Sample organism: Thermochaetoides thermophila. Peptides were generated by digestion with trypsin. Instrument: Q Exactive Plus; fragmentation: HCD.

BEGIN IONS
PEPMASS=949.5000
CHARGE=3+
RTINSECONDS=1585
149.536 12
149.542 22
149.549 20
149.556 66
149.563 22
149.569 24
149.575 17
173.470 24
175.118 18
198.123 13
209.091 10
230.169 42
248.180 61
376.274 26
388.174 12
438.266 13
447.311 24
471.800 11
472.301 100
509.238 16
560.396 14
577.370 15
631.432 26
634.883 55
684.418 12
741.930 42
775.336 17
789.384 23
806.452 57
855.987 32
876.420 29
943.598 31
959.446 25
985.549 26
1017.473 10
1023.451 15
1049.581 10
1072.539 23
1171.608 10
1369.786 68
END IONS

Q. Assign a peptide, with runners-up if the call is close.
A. [+229.1629]-K[+229.1629]AGLDPLDVDEVIM[+15.9949]SGGTSNTPR 0.99

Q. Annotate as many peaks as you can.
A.
| m/z | ion |
|---|---|
| 175.118 | y1 |
| 789.384 | y8 |
| 876.420 | y9 |
| 1023.451 | y10 |
| 943.598 | b5 |
| 472.301 | b5²⁺ |
| 577.370 | b7²⁺ |
| 634.883 | b8²⁺ |
| 684.418 | b9²⁺ |
| 741.930 | b10²⁺ |
| 806.452 | b11²⁺ |
| 855.987 | b12²⁺ |
| 959.446 | y10-CH4SO |
| 1072.539 | y11-CH4SO |
| 1171.608 | b19-H2O²⁺ |
| 230.169 | cleaved tag |

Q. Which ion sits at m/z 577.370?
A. The signal at m/z 577.370 corresponds to b7²⁺, namely the first 7 residues (KAGLDPL), charge 2+.

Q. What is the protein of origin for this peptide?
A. Putative heat shock protein (CTHT_0008010, G0RZX9, Chaetomium thermophilum), residues 337 to 359.

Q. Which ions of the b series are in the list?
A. b5, b7, b8, b9, b10, b11 and b12.

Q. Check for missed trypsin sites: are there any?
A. Count: 1. Location: after K1.